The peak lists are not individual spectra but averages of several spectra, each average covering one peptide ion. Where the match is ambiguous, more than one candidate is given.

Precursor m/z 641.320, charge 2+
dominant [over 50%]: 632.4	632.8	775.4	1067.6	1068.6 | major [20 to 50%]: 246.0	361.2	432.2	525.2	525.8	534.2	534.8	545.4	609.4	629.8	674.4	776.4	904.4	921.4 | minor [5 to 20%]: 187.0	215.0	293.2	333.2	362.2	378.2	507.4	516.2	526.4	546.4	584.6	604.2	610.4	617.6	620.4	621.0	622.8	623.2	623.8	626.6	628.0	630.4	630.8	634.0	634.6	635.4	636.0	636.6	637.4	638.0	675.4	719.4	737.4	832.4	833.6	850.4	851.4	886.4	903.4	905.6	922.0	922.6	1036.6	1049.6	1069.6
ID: TLYETELADAR - secure
PTMs: none
Formula: C55H88N14O21
Theoretical neutral mass: 1280.6248 Da
Intensity explained: 56%
Order not fixed by the main ion series: T1-L2, A10-R11
Peak labels: 215.0 = b2, 246.0 = y2, 361.2 = y3, 362.2 = y3 13C, 378.2 = b3, 432.2 = y4, 534.2 = y9^2, 545.4 = y5, 546.4 = y5 13C, 632.4 = prec-H2O^2, 674.4 = y6, 675.4 = y6 13C, 719.4 = b6-H2O, 737.4 = b6, 775.4 = y7, 776.4 = y7 13C, 832.4 = b7-H2O, 833.6 = b7-H2O 13C, 850.4 = b7, 886.4 = y8-H2O, 903.4 = b8-H2O, 904.4 = y8, 905.6 = y8 13C, 921.4 = b8, 1036.6 = b9, 1067.6 = y9, 1068.6 = y9 13C

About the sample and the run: The sample derives from Danio rerio. Fragmentation was carried out by CID. MS2 resolution: low (0.5 m/z tolerance).